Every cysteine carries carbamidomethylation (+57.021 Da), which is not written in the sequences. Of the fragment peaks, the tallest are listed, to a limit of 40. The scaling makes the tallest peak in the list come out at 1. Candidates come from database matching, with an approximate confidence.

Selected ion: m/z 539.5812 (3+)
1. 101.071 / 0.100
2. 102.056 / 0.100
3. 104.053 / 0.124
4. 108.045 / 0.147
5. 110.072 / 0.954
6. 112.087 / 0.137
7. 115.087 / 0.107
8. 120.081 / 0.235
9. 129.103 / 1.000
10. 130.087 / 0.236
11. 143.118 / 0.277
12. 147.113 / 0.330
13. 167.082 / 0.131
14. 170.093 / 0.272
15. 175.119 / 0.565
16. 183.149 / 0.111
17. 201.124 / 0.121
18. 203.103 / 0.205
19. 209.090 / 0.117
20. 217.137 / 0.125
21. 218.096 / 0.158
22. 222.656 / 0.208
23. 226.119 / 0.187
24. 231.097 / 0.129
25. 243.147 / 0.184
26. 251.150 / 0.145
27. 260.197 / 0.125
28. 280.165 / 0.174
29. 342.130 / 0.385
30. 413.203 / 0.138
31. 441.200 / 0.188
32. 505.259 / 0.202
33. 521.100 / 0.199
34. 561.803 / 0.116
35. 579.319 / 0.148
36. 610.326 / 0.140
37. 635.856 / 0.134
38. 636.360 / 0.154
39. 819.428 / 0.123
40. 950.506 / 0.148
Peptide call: TES(+79.97)PLSEFSDLRR
How sure: very high, 98%
Mods: phosphorylation on S3 | Formula: C65H106N19O27P | Calculated monoisotopic mass: 1615.7243 Da | Matched intensity: 25% | Cleavages seen: 7 of 12 | Organism: Neurospora crassa | Precursor neutral mass: 1615.722 Da
What each peak is:
- Imm-E, 102.056
- Imm-R-NH3, 112.087
- Imm-F, 120.081
- y1, 175.119
- a2, 203.103
- y3++, 222.656
- b2, 231.097
- y4++, 280.165
- y8++, 505.259
- y9++, 561.803
- y10++, 610.326

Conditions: The sample comes from Neurospora crassa. Sample conditions: strain: FGSC 2489; genotype: wild type; medium: Vogel's salts, pre-grown on 2% sucrose; treatment: D-glucose; dose: 2 mM; time: 2 minute; extract: IMAC phosphopeptide enrichment. Proteolysis: trypsin. The instrument was Q Exactive.